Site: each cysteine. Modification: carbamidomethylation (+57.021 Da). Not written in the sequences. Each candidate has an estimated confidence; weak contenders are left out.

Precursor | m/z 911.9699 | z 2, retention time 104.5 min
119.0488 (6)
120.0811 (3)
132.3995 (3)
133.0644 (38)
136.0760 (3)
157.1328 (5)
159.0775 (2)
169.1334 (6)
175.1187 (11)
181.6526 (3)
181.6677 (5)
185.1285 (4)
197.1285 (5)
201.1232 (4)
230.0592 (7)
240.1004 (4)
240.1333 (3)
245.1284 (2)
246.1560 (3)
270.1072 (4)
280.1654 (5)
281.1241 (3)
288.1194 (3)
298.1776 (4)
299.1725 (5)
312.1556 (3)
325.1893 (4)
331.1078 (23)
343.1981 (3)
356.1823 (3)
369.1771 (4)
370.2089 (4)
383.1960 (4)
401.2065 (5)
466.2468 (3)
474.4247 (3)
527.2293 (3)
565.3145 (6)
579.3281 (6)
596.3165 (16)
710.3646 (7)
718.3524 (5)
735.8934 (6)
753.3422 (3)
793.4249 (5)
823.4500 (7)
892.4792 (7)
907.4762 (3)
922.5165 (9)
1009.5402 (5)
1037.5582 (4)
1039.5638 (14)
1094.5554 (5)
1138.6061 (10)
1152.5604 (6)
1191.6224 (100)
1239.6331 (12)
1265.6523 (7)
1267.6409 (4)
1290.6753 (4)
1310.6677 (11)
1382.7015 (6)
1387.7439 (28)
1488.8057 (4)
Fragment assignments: 175.1187 y1 +R, 246.1560 y2 +A, 466.2468 y4 +YG, 565.3145 y5 +V, 793.4249 y7 +LD, 892.4792 y8 +V, 1039.5638 y9 +F, 1138.6061 y10 +V, 1382.7015 y12 +DE, 185.1285 b2 +AL, 299.1725 b3 +N, 370.2089 b4 +A, 718.3524 y13-H2O++, 157.1328 a2, 120.0811 Imm-F, 136.0760 Imm-Y
Putative IDs:
  ALNAADEVFVLDVYGAR (99%)
Modified residues: none
Calculated mass: 1821.9261 Da
Share of listed intensity explained: 19%
Bonds covered: 12 of 16
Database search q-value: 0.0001
Source protein: UDP-N-acetylmuramate--L-alanine ligase (murC, P9WJL7)

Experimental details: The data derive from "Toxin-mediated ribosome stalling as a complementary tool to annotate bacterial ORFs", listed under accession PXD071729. The sample analysed here came from Mycobacterium tuberculosis H37Rv. Proteolysis: trypsin. Acquisition was done on Orbitrap Eclipse.